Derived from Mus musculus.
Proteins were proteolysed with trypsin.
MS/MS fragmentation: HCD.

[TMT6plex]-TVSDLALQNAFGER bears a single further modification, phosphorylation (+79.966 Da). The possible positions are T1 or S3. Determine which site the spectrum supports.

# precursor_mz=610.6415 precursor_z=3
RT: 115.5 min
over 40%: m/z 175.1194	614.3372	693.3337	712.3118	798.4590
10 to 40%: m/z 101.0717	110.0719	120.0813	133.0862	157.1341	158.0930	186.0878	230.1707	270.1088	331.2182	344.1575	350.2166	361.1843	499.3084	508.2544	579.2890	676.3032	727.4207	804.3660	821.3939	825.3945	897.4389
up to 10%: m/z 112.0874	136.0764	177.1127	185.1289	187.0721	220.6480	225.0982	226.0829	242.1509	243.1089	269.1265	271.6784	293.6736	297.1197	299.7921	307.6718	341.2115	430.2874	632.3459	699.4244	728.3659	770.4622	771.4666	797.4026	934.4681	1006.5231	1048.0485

It is S3, and not T1, that fits b1 at 331.2182 and b2 at 430.2874. It is on S3, making the peptide [TMT6plex]-TVS[Phospho]DLALQNAFGER.

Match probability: 99%
Ion assignments: 175.1194 -> y1, 361.1843 -> y3, 508.2544 -> y4, 579.2890 -> y5, 693.3337 -> y6, 821.3939 -> y7, 934.4681 -> y8, 331.2182 -> b1, 430.2874 -> b2, 712.3118 -> b4, 825.3945 -> b5, 158.0930 -> y1-17, 344.1575 -> y3-17, 676.3032 -> y6-17, 804.3660 -> y7-17, 499.3084 -> b3-98, 614.3372 -> b4-98, 727.4207 -> b5-98, 798.4590 -> b6-98, 797.4026 -> a5, 157.1341 -> int LA-28, 185.1289 -> int LA, 186.0878 -> int NA, 187.0721 -> int GE, 242.1509 -> int LQ, 243.1089 -> int QN, 101.0717 -> imm(Q), 112.0874 -> imm(R-17), 120.0813 -> imm(F), 230.1707 -> tag ion